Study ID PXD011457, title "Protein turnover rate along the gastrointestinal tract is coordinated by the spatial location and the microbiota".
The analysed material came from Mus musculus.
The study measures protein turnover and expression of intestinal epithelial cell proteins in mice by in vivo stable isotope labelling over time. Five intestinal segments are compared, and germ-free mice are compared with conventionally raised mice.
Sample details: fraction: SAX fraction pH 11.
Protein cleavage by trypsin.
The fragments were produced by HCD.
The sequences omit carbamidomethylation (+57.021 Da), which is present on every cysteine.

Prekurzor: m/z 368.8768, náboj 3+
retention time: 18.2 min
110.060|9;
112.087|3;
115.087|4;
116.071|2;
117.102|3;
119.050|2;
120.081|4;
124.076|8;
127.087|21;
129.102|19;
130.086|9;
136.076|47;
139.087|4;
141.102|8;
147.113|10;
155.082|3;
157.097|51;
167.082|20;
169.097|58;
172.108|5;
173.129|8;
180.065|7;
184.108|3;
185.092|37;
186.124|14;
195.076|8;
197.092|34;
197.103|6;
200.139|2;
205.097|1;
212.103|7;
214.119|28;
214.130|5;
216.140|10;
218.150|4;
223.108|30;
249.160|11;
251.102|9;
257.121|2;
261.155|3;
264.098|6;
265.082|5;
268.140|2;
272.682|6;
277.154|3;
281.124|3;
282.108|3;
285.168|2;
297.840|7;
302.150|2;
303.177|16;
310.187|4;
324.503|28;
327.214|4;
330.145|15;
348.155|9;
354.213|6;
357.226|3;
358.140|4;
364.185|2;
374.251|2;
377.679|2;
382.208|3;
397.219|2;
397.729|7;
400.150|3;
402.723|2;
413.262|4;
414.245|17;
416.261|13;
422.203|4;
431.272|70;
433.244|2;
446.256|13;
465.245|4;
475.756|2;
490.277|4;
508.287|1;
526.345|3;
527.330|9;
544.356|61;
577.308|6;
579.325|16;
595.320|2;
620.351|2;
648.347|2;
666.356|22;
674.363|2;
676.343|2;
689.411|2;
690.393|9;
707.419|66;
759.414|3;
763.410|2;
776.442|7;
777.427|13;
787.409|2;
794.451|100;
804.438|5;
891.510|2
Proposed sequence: VNPSYIGRAK - 99%
Mods: none | Chemical formula: C49H81N15O14 | Backbone bonds with an ion: 8 of 9 | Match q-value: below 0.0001 | Protein match: Polymeric immunoglobulin receptor (Pigr, O70570) | Position in protein: 183-192 | Measured neutral mass: 1103.609 Da
Assigned peaks: 794.451 y7, 431.272 y4, 707.419 y6, 544.356 y5, 157.097 internal-PS-CO, 136.076 imm(Y), 185.092 internal-PS, 197.092 b2-NH3, 223.108 internal-SY-CO, 214.119 b2, 167.082 internal-PS-H2O, 129.102 y1-H2O, 414.245 y4-NH3, 330.145 internal-PSY-H2O, 186.124 a2, 446.256 y8^2+, 777.427 y7-NH3, 249.160 internal-YI-CO, 216.140 y4^2+, 147.113 y1, 251.102 internal-SY, 348.155 internal-PSY, 527.330 y5-NH3, 690.393 y6-NH3, 130.086 y1-NH3, 397.729 y7^2+, 297.840 y8^3+, 212.103 internal-NP, 776.442 y7-H2O, 272.682 y5^2+, 354.213 y6^2+, 214.130 internal-GR, 490.277 internal-YIGR, 327.214 internal-IGR, 218.150 y2, 413.262 y4-H2O, 277.154 internal-YI, 184.108 internal-NP-CO, 357.226 y3-NH3, 112.087 imm(R-NH3), 364.185 internal-SYI, 374.251 y3, 891.510 y8, 200.139 y2-H2O, 285.168 internal-GRA, 674.363 internal-PSYIGR